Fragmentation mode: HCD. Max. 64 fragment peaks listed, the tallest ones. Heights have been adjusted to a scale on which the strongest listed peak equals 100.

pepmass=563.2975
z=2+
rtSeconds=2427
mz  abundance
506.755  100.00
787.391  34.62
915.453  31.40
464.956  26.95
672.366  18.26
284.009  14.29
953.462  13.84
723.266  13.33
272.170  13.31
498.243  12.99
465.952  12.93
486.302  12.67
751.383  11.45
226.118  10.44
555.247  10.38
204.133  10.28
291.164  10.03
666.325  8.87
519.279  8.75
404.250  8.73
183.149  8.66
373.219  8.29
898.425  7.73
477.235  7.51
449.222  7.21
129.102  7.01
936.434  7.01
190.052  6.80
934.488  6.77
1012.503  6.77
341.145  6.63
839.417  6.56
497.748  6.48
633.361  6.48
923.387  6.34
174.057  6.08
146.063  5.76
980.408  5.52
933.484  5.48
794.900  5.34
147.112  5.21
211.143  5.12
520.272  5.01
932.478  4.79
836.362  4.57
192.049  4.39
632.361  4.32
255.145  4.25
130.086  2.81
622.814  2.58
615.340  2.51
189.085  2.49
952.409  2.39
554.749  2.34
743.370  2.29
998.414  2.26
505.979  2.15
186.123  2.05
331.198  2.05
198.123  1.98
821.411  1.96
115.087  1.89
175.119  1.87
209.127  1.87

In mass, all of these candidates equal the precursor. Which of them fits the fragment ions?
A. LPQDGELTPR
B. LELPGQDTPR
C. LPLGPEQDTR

A fits best.

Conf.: very strong, 99%
Fragment assignments: 175.119 -> y1+, 183.149 -> a2+, 198.123 -> int PQ-CO, 211.143 -> b2+, 226.118 -> int PQ, 255.145 -> y2-NH3+, 272.170 -> y2+, 341.145 -> int PQD, 373.219 -> y3+, 449.222 -> y8-H2O++, 486.302 -> y4+, 497.748 -> y9-H2O++, 498.243 -> y9-NH3++, 506.755 -> y9++, 615.340 -> y5+, 672.366 -> y6+, 787.391 -> y7+, 898.425 -> y8-NH3+, 915.453 -> y8+, 1012.503 -> y9+